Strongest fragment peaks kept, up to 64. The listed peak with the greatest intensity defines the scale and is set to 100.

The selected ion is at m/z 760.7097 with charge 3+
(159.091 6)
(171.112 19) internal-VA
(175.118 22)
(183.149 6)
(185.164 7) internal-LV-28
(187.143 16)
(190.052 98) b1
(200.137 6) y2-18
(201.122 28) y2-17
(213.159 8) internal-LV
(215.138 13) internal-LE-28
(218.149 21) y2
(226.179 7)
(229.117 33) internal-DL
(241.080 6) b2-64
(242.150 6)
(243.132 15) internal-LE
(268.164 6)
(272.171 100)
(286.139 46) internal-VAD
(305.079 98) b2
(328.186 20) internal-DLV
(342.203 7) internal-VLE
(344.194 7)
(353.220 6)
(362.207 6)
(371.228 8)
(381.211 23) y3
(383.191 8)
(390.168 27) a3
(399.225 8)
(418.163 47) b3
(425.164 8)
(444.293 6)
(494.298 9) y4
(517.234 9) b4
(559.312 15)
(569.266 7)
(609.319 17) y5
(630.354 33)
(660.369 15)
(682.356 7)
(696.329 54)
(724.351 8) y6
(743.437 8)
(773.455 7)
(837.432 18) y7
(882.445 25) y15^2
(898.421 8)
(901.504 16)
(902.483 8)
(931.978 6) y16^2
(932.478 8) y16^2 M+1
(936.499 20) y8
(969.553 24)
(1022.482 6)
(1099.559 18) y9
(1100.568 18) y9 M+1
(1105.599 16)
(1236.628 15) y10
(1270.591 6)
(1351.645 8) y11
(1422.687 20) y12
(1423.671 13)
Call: (+42.01)-M(+15.99)DLVLEVADHYVLDDLYAK [high, 99%]
Mods: acetylation on the N-terminus and oxidation on M1; Elemental formula: C103H158N22O34S; Mass error: +1.8 ppm; Cleavages seen: 15 of 18; Protein match: Delta(7)-sterol 5(6)-desaturase ERG3 (ERG3, P32353); Location: 1-19; Observed mass: 2279.107 Da
Likely also present: VSTSVGTVIGQFGFGTLADIVGR (3+), giving 175.12 y1, 444.29 y4, 630.35 y6, 743.44 y7, 901.50 y9, 1105.60 y11

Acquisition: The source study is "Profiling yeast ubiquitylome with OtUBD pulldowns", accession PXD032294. In terms of species, the sample is from Saccharomyces cerevisiae. The sample: material: whole cell lysate, affinity pulldown eluate; medium: YPD; time: mid-exponential phase. Peptides were produced with trypsin as the protease. Acquired on Q Exactive.